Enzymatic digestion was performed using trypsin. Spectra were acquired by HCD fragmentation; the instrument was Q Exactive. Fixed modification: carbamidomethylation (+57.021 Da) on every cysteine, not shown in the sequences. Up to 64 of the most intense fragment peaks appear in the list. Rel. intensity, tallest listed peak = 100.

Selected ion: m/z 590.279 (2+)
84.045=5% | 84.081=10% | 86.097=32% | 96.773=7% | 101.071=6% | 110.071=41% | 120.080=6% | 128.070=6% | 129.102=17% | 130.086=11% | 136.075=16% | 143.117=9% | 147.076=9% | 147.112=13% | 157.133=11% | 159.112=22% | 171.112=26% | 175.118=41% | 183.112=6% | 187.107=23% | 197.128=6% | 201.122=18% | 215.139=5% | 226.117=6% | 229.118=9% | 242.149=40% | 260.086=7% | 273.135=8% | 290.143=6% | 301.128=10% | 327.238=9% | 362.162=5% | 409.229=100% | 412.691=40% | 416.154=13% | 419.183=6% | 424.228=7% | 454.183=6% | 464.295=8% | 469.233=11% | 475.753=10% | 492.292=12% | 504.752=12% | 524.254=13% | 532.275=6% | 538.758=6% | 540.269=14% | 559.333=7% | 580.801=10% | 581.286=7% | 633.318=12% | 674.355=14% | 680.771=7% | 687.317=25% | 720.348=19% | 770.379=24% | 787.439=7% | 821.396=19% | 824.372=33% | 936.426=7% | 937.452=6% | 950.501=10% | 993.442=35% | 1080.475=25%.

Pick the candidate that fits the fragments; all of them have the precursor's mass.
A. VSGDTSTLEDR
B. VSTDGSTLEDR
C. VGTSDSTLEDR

Answer A: VSGDTSTLEDR. Matched b and y ions stand at 11 for A, 9 for B and 7 for C.

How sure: 99%
Peaks accounted for: y1 (175.118), y2 (290.143), y3 (419.183), y4 (532.275), y5 (633.318), y6 (720.348), y7 (821.396), y8 (936.426), y9 (993.442), y10 (1080.475), b2 (187.107), b3-H2O (226.117), a2 (159.112), internal SGD (260.086), imm E-H2O (84.045), imm L/I (86.097)